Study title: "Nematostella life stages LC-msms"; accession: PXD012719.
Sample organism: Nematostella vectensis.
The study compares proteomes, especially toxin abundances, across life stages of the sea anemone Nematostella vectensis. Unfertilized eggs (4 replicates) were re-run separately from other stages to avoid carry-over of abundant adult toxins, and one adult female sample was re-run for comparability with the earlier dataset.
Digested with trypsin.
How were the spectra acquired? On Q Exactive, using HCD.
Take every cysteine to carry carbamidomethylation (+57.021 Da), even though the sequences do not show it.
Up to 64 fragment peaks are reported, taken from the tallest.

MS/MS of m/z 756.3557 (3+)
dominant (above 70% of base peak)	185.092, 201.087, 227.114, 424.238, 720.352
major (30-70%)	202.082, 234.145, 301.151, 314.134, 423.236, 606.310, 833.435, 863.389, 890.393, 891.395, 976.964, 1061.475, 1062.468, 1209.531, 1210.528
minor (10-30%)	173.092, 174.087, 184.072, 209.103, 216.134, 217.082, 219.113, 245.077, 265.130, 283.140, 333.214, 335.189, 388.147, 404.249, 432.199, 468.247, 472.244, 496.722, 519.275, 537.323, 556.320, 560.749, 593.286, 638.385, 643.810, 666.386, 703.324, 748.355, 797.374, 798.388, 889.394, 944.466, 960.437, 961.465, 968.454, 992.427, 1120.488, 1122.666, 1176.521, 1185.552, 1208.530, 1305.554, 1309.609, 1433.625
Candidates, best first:
* (carb)-AAEPTREYTDEQLNSDAVSK, likely, 80%
* other, unlikely, 20%
Observed mass: 2266.045 Da
Explained peaks: 216.134 -> y2-H2O, 234.145 -> y2, 333.214 -> y3, 388.147 -> int(NSDA), 404.249 -> y4, 472.244 -> y9-H2O^2, 519.275 -> y5, 606.310 -> y6, 703.324 -> y7-NH3, 720.352 -> y7, 833.435 -> y8, 944.466 -> y9-NH3, 968.454 -> y17-NH3^2, 976.964 -> y17^2